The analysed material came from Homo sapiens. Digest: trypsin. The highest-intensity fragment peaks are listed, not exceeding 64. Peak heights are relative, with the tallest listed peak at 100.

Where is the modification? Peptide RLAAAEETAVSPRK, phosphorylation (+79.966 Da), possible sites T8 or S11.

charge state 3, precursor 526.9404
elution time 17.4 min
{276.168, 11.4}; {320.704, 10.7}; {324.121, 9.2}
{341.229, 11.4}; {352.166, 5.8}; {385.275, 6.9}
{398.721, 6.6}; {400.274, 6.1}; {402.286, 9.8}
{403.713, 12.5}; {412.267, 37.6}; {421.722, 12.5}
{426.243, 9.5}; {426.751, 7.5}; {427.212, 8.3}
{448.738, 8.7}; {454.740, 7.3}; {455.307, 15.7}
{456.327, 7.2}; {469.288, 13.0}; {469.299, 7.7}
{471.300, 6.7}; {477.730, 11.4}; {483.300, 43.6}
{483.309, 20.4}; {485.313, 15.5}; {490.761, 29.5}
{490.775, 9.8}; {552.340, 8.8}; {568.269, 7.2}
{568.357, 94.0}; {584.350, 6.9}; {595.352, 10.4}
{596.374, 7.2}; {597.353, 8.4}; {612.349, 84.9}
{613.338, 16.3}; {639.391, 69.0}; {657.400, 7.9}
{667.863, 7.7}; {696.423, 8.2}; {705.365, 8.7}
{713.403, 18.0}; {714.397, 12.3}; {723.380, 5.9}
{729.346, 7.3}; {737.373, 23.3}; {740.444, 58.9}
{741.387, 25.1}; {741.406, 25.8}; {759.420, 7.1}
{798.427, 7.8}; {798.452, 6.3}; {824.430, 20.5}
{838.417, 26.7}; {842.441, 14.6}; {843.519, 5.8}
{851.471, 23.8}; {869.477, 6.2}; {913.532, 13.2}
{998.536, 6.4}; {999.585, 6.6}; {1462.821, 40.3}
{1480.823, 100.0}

Site: S11. Peptide: RLAAAEETAVS[+79.9663]PRK. The ions b8^2+ at 421.722, y6 at 737.373 and b8 at 842.441 fit S11 and not T8.

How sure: confident, 99%
Interpreted peaks: 341.229 is b3 | 400.274 is y3 | 412.267 is b4 | 421.722 is b8^2+ | 455.307 is a5 | 469.288 is y4-H3PO4 | 483.300 is b5 | 568.357 is y5-H3PO4 | 584.350 is a6 | 612.349 is b6 | 639.391 is y6-H3PO4 | 667.863 is b13-H3PO4^2+ | 723.380 is b7-H2O | 737.373 is y6 | 740.444 is y7-H3PO4 | 741.387 is b7 | 824.430 is b8-H2O | 838.417 is y7 | 842.441 is b8 | 869.477 is y8-H3PO4 | 998.536 is y9-H3PO4